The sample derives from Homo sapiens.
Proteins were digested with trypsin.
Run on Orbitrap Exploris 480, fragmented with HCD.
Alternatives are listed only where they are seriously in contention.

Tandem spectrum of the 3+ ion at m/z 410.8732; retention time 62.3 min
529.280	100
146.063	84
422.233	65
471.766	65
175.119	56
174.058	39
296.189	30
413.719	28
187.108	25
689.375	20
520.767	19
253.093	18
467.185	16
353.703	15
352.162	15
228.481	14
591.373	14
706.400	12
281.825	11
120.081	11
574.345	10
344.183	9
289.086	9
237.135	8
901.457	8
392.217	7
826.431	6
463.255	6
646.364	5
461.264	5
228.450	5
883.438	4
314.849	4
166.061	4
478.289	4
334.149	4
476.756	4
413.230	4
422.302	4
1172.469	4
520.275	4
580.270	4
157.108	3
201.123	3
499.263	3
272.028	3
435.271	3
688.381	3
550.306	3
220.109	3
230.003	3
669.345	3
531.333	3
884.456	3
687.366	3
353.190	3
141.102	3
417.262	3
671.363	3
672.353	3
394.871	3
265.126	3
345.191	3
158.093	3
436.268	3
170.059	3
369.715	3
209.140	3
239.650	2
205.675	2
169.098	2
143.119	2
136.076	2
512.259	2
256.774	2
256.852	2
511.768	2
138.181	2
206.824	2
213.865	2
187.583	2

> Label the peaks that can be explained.
175.12 [y1], 478.29 [y3], 239.65 [y3 2+], 591.37 [y4], 296.19 [y4 2+], 706.40 [y5], 353.70 [y5 2+], 422.23 [y6 2+], 281.83 [y6 3+], 471.77 [y7 2+], 314.85 [y7 3+], 529.28 [y8 2+], 353.19 [y8 3+], 174.06 [b1], 289.09 [b2], 157.11 [y1-H2O], 158.09 [y1-NH3], 461.26 [y3-NH3], 574.35 [y4-NH3], 689.38 [y5-NH3], 345.19 [y5-NH3 2+], 826.43 [y6-NH3], 413.23 [y6-H2O 2+], 413.72 [y6-NH3 2+], 463.26 [y7-NH3 2+], 520.28 [y8-H2O 2+], 520.77 [y8-NH3 2+], 146.06 [a1], 209.14 [internal-VH-CO], 237.14 [internal-VH], 253.09 [internal-HD], 352.16 [internal-DVH], 417.26 [internal-LFR], 467.19 [internal-DVHD], 120.08 [imm(F)]

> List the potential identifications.
[Acetyl]-MDVHDLFRR
Conf.: secure